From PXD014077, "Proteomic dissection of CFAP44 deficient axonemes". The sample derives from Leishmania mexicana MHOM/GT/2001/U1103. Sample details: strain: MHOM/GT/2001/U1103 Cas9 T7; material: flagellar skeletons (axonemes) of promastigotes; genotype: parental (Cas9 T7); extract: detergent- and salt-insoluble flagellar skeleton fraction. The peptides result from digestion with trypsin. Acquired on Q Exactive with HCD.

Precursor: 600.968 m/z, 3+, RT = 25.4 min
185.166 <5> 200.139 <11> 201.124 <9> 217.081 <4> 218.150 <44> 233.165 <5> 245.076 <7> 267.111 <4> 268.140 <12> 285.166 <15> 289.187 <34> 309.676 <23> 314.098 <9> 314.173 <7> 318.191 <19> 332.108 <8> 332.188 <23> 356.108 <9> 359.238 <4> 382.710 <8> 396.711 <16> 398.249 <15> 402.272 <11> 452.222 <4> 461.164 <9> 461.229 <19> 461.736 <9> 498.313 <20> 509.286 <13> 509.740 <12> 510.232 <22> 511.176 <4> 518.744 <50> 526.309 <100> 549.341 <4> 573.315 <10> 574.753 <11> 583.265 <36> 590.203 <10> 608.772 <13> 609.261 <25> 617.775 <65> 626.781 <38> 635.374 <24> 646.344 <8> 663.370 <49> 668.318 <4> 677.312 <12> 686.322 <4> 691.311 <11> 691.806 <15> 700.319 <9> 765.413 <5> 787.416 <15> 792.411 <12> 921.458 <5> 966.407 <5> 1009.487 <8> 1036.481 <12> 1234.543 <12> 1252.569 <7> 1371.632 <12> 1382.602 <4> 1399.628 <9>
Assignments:
  218.15 y2 +AK
  289.19 y3 +A
  402.27 y4 +I
  549.34 y5 +F
  765.41 y7 +ES
  1009.49 y9 +ED
  285.17 b2 +QR
  398.25 b3 +L
  526.31 b4 +Q
  663.37 b5 +H
  332.19 b5++
  792.41 b6 +E
  396.71 b6++
  921.46 b7 +E
  461.23 b7++
  1036.48 b8 +D
  518.74 b8++
  583.27 b9++ +E
  1252.57 b10 +S
  626.78 b10++
  1399.63 b11 +F
  700.32 b11++
  200.14 y2-H2O
  201.12 y2-NH3
  268.14 b2-NH3
  509.29 b4-NH3
  646.34 b5-NH3
  452.22 b7-H2O++
  509.74 b8-H2O++
  510.23 b8-NH3++
  574.75 b9-NH3++
  1234.54 b10-H2O
  617.78 b10-H2O++
  1382.60 b11-NH3
  691.31 b11-H2O++
  691.81 b11-NH3++
  498.31 a4
  635.37 a5
  1371.63 a11
  217.08 int ES
  245.08 int ED
  267.11 int HE
  314.10 int DES-H2O
  332.11 int DES
  511.18 int HEED
ID: QRLQHEEDESFIAAK
Posterior probability: 99%
PTMs: none; Chemical formula: C77H121N23O27; Calculated mass: 1799.8802 Da; Matched intensity: 81%; Bond coverage: 12 of 14; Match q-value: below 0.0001; Species: Leishmania mexicana; Precursor neutral mass: 1799.882 Da; Order not fixed by the main ion series: Q1-R2, A14-K15